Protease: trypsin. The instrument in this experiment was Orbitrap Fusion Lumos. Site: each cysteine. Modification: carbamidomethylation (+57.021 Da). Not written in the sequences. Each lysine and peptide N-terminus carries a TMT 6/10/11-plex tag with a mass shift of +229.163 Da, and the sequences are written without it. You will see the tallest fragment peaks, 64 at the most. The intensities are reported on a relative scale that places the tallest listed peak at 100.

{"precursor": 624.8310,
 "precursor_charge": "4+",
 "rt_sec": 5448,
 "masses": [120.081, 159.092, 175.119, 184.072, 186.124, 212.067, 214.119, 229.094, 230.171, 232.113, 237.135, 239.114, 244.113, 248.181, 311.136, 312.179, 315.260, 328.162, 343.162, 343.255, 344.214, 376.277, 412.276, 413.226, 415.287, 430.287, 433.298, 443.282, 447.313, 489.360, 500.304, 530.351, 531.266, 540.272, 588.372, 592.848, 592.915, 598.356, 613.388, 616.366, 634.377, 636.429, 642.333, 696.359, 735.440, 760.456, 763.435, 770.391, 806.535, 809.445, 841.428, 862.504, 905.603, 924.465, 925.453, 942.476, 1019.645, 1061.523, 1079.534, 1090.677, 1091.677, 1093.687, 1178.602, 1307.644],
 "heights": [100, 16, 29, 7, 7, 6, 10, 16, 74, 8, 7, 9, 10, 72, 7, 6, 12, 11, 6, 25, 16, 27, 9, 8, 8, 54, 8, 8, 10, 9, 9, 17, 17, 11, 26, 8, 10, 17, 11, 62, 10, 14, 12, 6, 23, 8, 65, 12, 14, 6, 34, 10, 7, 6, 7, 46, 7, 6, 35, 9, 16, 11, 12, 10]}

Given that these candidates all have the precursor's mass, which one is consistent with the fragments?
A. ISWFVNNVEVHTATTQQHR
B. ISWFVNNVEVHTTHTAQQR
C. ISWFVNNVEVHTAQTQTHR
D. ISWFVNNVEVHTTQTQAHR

Option C, ISWFVNNVEVHTAQTQTHR. Matched b and y ions by option: 14 for A, 12 for B, 16 for C and 13 for D.

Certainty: secure, 99%
What each peak is: 120.081 is F immonium | 159.092 is W immonium | 175.119 is y1 | 186.124 is internal VN-CO | 214.119 is internal VN | 229.094 is internal NN | 230.171 is cleaved tag | 237.135 is internal VH | 239.114 is internal HT | 312.179 is y2 | 315.260 is a1 | 328.162 is internal VNN | 343.162 is internal NVE | 343.255 is b1 | 412.276 is b2-H2O | 413.226 is y3 | 430.287 is b2 | 531.266 is y9-H2O^2 | 540.272 is y9^2 | 588.372 is a3 | 598.356 is b3-H2O | 616.366 is b3 | 642.333 is y5 | 735.440 is a4 | 763.435 is b4 | 770.391 is y6 | 841.428 is y7 | 862.504 is b5 | 924.465 is y8-H2O | 925.453 is y8-NH3 | 942.476 is y8 | 1061.523 is y9-H2O | 1079.534 is y9 | 1178.602 is y10 | 1307.644 is y11